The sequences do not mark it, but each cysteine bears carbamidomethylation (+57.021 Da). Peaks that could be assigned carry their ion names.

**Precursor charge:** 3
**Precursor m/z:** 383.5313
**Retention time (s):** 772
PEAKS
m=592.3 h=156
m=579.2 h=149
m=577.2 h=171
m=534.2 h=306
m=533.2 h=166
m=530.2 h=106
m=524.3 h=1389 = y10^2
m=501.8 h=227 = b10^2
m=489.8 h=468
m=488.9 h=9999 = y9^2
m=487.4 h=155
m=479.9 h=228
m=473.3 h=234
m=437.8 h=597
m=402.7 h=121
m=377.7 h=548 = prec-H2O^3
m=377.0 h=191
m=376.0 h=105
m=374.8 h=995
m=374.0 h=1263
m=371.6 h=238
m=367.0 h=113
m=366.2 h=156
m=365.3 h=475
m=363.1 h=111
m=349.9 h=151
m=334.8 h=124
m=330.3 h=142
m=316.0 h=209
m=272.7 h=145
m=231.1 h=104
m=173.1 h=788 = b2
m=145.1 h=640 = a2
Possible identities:
  TAGDKVSDVEK [near certain, 99%]
Monoisotopic mass: 1147.5721 Da
Error: -0.0 ppm
Intensity explained: 65%
Backbone bonds with an ion: 3 of 10
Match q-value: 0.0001
Observed mass: 1147.572 Da
Stretches of unproven order: G3-E10

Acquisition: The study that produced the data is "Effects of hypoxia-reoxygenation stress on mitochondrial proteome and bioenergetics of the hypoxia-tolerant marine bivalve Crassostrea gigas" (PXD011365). Sample organism: Magallana gigas. Recorded for this sample: material: gill mitochondria; extract: phosphoprotein-enriched mitochondrial proteins. The digest was prepared with trypsin. The fragments were produced by CID. Fragment tolerance: 0.5 m/z.